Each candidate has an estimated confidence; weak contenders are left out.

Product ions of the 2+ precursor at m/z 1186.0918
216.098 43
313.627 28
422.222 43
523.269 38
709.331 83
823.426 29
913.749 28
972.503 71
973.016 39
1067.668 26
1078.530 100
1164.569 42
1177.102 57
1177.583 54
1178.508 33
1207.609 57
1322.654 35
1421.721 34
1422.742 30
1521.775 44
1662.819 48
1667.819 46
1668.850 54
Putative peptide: TNPDYLFVVDRGTAIGETSSTK
How sure: 0.90
Lower-ranked matches: none
Molecular formula: C103H163N27O37
Theoretical neutral mass: 2370.1703 Da
Share of listed intensity explained: 73%
Cleavages seen: 9 of 21
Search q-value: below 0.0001
From protein: Iron-siderophore ABC transporter (Binding lipoprotein) (BATR1942_20615, A0ABM5M4E2)
Residues: 246-267
Species: Bacillus atrophaeus
Measured neutral mass: 2370.169 Da
Peak labels: 216.098 (b2), 422.222 (y4), 523.269 (y5), 709.331 (y7), 823.426 (b15-NH3++), 972.503 (y18++), 1078.530 (y20++), 1164.569 (b10), 1177.102 (p-H2O++), 1177.583 (p-NH3++), 1207.609 (y12), 1322.654 (y13), 1421.721 (y14), 1662.819 (b15), 1667.819 (y16)

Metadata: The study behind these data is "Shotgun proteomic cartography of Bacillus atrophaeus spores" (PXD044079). Species of origin: Bacillus atrophaeus ATCC 9372. Recorded for this sample: strain: ATCC 9372; material: spores; extract: SDS-PAGE single band, trypsin digest. Cleaved with trypsin. Spectra were acquired on Q Exactive HF.